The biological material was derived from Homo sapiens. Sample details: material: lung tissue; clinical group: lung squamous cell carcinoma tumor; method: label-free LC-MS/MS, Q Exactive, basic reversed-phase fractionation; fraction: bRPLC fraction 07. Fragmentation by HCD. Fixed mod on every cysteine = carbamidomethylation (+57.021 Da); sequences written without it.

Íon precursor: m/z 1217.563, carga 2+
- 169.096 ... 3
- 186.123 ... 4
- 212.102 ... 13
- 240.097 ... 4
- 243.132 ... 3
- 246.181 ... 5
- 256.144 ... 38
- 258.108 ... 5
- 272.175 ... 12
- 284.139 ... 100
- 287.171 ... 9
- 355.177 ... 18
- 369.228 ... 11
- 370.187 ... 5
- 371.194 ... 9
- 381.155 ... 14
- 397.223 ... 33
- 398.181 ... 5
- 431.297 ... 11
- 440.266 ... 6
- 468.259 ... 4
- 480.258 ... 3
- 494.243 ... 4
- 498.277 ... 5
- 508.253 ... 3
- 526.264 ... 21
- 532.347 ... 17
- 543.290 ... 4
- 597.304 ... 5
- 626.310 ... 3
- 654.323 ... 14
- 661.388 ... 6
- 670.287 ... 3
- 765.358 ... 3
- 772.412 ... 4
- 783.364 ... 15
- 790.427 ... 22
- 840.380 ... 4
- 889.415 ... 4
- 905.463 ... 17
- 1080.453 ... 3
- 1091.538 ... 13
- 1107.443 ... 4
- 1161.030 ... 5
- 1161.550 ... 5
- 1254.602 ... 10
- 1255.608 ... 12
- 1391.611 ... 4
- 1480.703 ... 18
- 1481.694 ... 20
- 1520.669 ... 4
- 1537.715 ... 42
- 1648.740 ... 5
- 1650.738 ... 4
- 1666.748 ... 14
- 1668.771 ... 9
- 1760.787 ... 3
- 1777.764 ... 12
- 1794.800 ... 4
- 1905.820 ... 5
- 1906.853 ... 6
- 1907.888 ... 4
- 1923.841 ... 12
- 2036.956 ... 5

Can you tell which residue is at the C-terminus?
Lysine [K].

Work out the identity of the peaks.
212.102 is b2; 246.181 is y2; 287.171 is int(TGK); 370.187 is a3; 371.194 is int(IEQ); 397.223 is int(PWI); 398.181 is b3; 431.297 is y4; 526.264 is int(PWIE); 532.347 is y5; 654.323 is int(PWIEQ); 661.388 is y6; 772.412 is y7-H2O; 783.364 is int(PWIEQE); 790.427 is y7; 889.415 is y15-NH3 2+; 905.463 is y8; 1091.538 is y9; 1254.602 is y10; 1255.608 is y10 isotope; 1480.703 is y12; 1481.694 is y12 isotope; 1520.669 is y13-NH3; 1537.715 is y13; 1648.740 is y14-H2O; 1666.748 is y14; 1777.764 is y15-NH3; 1794.800 is y15; 1905.820 is y16-H2O; 1906.853 is y16-NH3; 1923.841 is y16; 2036.956 is y17

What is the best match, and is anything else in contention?
[Carbamyl]-APWIEQEGPEYWDEETGKVK (0.99)

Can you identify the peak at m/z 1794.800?
mz=1794.800; ion=y15; description=the last 15 residues (QEGPEYWDEETGKVK), charge 1+